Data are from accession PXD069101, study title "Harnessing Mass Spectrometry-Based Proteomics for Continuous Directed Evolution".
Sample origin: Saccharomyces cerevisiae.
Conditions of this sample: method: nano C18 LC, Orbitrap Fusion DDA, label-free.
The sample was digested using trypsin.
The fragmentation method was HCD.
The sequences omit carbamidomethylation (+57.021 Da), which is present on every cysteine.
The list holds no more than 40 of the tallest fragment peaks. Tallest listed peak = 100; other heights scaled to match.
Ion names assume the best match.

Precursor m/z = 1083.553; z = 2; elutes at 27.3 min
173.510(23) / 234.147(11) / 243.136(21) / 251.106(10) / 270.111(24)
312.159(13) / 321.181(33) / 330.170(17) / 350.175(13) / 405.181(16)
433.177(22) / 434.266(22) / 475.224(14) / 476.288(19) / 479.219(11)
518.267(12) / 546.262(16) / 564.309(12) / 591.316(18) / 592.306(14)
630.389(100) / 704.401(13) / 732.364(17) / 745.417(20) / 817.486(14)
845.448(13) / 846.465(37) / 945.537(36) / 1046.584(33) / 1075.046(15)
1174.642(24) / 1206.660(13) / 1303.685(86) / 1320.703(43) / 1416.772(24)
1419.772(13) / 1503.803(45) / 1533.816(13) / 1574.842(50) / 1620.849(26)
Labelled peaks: 270.11 = b3 | 405.18 = a4 | 433.18 = b4 | 476.29 = y4 | 479.22 = internal DYLS | 518.27 = a5 | 546.26 = b5 | 591.32 = y5 | 704.40 = y6 | 817.49 = y7 | 945.54 = y8 | 1075.05 = precursor-NH3++ | 1206.66 = y10 | 1303.69 = y11-NH3 | 1320.70 = y11 | 1419.77 = y12 | 1533.82 = y13 | 1620.85 = y14
Plausible peptides:
1. PGDYLSNVNNFQLIDSTLR: 0.99
Mods: none; Chemical formula: C95H148N26O32; Calculated monoisotopic mass: 2165.0753 Da; Share of listed intensity explained: 42%; Backbone bonds with an ion: 12 of 18; Source protein: Homocitrate synthase, cytosolic isozyme (LYS20, P48570); Protein positions: 13-31; Taxon: Saccharomyces cerevisiae; Residues the ladder does not order: P1-D3, N10-F11, S16-R19